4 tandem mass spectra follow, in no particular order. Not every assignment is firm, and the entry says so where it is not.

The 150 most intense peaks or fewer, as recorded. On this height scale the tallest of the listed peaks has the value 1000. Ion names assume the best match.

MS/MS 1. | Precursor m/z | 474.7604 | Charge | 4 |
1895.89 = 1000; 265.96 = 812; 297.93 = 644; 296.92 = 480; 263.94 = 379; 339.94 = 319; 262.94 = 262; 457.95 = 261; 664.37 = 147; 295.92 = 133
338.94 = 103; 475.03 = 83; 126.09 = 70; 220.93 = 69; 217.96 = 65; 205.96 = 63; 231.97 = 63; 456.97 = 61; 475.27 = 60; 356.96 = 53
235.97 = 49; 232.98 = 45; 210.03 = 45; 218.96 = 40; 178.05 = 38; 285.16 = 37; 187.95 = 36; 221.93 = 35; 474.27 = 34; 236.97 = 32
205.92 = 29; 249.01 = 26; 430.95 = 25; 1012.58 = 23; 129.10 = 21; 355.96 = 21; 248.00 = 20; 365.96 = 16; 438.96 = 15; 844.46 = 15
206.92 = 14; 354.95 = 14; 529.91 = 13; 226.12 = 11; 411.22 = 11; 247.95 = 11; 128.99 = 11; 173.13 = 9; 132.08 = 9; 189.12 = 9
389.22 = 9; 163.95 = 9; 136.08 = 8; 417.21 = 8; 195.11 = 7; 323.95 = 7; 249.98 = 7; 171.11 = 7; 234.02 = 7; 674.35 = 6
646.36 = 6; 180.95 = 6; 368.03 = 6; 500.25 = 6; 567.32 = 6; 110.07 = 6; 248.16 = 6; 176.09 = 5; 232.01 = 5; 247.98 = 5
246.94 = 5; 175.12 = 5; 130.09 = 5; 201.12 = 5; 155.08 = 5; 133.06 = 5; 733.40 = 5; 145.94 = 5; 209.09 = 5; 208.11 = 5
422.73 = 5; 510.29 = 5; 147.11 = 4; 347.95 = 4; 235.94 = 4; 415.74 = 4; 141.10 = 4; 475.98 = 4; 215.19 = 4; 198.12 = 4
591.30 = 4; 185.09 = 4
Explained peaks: -
Likeliest peptide: no confident match

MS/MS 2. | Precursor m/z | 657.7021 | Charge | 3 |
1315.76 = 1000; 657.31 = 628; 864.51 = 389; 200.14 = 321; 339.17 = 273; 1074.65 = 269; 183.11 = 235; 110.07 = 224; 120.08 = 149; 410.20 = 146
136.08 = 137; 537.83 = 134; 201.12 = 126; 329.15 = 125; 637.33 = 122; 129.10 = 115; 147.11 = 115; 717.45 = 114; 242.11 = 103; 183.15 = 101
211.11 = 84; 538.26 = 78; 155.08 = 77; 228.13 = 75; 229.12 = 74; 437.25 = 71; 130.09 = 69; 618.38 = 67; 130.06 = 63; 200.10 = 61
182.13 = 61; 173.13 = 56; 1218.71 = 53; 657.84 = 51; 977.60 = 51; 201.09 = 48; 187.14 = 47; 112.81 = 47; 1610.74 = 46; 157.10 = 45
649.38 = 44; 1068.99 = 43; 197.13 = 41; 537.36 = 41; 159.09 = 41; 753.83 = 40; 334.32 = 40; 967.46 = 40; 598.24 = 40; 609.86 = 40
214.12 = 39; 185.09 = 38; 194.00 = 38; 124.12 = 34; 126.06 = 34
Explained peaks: y12 = 1315.76, y7 = 864.51, a2 = 200.14, b3-NH3 = 339.17, y9 = 1074.65, imm. F = 120.08, b4-NH3 = 410.20, y9^2 = 537.83, y2-NH3 = 201.12, int QAE = 329.15, b6-H2O = 637.33, y1-H2O = 129.10, y1 = 147.11, y6 = 717.45, int PGS = 242.11, b2-NH3 = 211.11, b5-H2O = 538.26, int PG = 155.08, b2 = 228.13, int EV = 229.12, y1-NH3 = 130.09, y5 = 618.38, int QA = 200.10, y11 = 1218.71, y8 = 977.60, int AE = 201.09, int SP-CO = 157.10, y12-H2O^2 = 649.38, int VP = 197.13, y11^2 = 609.86, int SP = 185.09
Likeliest peptide: QVQAEVPGSPIFVMRLAK picked at isotope +1 (high, 99%)
Mods: none; Share of listed intensity explained: 67%; Cleavages seen: 9 of 17; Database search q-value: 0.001

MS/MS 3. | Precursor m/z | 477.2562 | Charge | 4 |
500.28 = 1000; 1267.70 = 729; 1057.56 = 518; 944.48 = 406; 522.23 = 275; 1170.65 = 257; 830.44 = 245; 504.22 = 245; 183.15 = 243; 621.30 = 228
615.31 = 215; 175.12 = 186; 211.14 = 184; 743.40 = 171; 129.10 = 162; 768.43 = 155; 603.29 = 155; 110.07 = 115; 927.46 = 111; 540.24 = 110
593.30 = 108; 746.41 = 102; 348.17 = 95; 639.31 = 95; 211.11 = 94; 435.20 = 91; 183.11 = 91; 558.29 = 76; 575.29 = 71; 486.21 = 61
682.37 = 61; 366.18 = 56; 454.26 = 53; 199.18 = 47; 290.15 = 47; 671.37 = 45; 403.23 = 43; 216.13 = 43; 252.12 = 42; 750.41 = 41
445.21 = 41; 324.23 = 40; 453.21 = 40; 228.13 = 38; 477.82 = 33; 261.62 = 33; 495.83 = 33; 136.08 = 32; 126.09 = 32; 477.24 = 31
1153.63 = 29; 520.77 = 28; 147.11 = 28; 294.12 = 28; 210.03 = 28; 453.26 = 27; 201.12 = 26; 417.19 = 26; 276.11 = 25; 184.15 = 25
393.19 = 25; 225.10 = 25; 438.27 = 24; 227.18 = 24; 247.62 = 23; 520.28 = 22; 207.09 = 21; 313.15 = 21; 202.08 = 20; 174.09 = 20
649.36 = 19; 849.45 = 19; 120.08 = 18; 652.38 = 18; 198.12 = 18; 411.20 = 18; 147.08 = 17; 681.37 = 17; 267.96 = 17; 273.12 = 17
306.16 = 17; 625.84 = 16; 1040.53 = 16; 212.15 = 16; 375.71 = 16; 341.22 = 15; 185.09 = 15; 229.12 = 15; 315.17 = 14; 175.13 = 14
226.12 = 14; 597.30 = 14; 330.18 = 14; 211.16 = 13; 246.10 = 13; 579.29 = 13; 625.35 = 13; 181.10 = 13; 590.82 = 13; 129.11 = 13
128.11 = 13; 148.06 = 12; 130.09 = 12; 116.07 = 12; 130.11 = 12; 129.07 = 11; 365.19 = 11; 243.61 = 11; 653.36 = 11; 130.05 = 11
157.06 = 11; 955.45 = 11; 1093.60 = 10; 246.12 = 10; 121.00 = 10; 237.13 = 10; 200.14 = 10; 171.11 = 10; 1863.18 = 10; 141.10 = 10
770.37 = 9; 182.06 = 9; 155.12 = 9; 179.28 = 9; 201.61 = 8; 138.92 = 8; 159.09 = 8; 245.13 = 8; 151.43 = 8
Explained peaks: y4 = 500.28, y11 = 1267.70, y9 = 1057.56, y8 = 944.48, b5-H2O = 522.23, y10 = 1170.65, y7 = 830.44, int PL-CO = 183.15, b6-H2O = 621.30, y5 = 615.31, y1 = 175.12, int PL = 211.14, y6 = 743.40, imm. H = 110.07, y8-NH3 = 927.46, b5 = 540.24, b3-H2O = 348.17, b6 = 639.31, b2-H2O = 211.11, b4-H2O = 435.20, b3 = 366.18, int LL-CO = 199.18, y2 = 290.15, y3 = 403.23, int SK = 216.13, int NSKD = 445.21, int PLL = 324.23, b4 = 453.21, int LN = 228.13, b5-H2O^2 = 261.62, y10-NH3 = 1153.63, y9-NH3^2 = 520.77, a2 = 201.12, int PL-CO+i = 184.15, int HS = 225.10, int PLLN = 438.27, int LL = 227.18, y9-H2O^2 = 520.28, int HS-H2O = 207.09, int NS = 202.08, int NS-CO = 174.09, b8 = 849.45, int SK-H2O = 198.12, int VHSS = 411.20, y2-NH3 = 273.12, y11-NH3^2 = 625.84, y9-NH3 = 1040.53, int PL+i = 212.15, int LLN = 341.22, b2 = 229.12, int LNS = 315.17, y5-H2O = 597.30, int NSK = 330.18, y11-H2O^2 = 625.35, b1 = 130.05, int VH = 237.13, int LN-CO = 200.14
Likeliest peptide: [+42.0106]-SVHSSVPLLNSKDPIDR (fairly high, 85%)
Mods: acetylation on the N-terminus; Share of listed intensity explained: 73%; Cleavages seen: 16 of 16; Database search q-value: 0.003

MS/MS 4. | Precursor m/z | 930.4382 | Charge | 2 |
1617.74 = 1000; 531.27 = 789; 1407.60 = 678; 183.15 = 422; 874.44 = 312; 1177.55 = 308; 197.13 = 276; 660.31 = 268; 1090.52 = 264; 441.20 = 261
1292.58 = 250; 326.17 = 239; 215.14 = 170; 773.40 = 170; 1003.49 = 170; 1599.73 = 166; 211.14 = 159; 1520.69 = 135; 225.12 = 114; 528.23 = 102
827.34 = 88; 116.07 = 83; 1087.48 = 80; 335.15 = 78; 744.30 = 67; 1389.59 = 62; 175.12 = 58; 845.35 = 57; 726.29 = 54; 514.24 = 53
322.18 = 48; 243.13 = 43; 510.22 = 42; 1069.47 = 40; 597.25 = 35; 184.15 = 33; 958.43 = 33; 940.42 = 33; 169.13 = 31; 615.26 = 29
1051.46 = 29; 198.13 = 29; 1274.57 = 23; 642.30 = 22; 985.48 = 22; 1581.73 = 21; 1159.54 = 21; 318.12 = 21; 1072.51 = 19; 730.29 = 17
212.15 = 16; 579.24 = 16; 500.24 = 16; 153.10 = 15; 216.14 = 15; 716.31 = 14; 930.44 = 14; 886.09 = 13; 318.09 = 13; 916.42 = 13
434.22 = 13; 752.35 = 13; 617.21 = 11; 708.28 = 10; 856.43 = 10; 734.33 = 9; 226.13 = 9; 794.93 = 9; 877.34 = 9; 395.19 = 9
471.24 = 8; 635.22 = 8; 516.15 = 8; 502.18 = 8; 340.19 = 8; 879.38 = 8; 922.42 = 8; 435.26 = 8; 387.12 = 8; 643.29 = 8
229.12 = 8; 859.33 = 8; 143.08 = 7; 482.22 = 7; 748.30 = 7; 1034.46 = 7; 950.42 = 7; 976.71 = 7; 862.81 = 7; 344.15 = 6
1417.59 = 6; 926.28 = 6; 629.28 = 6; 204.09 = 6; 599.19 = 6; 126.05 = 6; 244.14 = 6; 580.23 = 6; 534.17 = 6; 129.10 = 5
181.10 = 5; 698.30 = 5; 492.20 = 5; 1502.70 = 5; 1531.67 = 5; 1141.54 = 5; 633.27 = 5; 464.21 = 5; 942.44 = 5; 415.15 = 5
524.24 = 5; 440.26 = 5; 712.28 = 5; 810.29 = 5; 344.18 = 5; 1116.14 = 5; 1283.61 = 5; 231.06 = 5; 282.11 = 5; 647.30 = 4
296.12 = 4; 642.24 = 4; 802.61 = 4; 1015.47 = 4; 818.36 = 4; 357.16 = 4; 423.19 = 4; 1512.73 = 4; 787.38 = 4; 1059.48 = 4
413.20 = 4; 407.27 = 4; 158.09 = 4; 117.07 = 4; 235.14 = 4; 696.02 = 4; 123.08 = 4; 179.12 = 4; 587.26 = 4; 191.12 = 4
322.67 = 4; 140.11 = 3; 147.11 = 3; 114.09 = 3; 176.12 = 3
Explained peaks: y14 = 1617.74, y4 = 531.27, y12 = 1407.60, int PI-CO = 183.15, y7 = 874.44, y10 = 1177.55, int VP = 197.13, y5 = 660.31, y9 = 1090.52, int PIDD = 441.20, y11 = 1292.58, int PID = 326.17, a2 = 215.14, y6 = 773.40, y8 = 1003.49, y14-H2O = 1599.73, int PI = 211.14, y13 = 1520.69, b2-H2O = 225.12, int PIDDS = 528.23, a1 = 116.07, b10 = 1087.48, y2 = 335.15, y12-H2O = 1389.59, y1 = 175.12, y4-NH3 = 514.24, b3-H2O = 322.18, b2 = 243.13, b10-H2O = 1069.47, int PI-CO+i = 184.15, int VP-CO = 169.13, int PIDDSS = 615.26, int VP+i = 198.13, y11-H2O = 1274.57, y5-H2O = 642.30, y8-H2O = 985.48, y10-H2O = 1159.54, y2-NH3 = 318.12, y9-H2O = 1072.51, int PI+i = 212.15, a2+i = 216.14, precursor^2 = 930.44, int DDS = 318.09, y3 = 434.22, b7-H2O = 752.35, y7-H2O = 856.43, b2-H2O+i = 226.13, b3 = 340.19, b4-H2O = 435.26, y5-NH3 = 643.29, int ID = 229.12, int IDD = 344.15, b2+i = 244.14, int ETL = 344.18, int DD = 231.06, int PVC[+57.0215] = 357.16, a10 = 1059.48, y1-NH3 = 158.09, a1+i = 117.07, y1+i = 176.12
Likeliest peptide: [+42.0106]-TVPIDDSSETLEPVC[+57.0215]R (medium, 70%)

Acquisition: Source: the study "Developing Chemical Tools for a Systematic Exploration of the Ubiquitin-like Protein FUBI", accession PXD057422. The sample was prepared from Homo sapiens. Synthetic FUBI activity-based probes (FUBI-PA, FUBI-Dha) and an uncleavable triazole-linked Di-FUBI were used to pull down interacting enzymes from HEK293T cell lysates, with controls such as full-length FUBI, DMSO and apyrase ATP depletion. Proteins were subjected to digestion with trypsin. MS used: Orbitrap Exploris 480. Multiply charged fragments may be listed at their singly charged m/z, since the data were charge-deconvoluted.